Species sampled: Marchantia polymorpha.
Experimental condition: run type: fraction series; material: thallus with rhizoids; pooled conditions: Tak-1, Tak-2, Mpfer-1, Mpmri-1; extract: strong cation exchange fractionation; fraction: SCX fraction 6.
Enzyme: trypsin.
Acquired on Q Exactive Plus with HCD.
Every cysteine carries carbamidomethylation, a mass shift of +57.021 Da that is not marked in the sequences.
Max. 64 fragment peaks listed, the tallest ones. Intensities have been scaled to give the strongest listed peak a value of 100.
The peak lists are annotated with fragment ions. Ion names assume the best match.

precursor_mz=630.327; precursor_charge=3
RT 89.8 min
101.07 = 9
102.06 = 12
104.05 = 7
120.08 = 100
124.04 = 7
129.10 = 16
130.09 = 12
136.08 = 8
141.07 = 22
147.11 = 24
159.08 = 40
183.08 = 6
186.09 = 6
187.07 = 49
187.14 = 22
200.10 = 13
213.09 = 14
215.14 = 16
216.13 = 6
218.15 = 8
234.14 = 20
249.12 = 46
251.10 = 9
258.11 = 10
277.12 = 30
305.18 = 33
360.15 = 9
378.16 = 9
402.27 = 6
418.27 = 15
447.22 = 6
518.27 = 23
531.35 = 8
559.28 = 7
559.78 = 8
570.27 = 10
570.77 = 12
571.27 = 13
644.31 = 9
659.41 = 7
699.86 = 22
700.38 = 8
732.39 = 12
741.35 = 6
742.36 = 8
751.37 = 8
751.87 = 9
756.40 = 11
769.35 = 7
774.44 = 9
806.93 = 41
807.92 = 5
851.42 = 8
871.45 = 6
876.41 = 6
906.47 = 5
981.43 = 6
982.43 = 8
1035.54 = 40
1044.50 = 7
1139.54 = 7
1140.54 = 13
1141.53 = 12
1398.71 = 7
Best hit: none found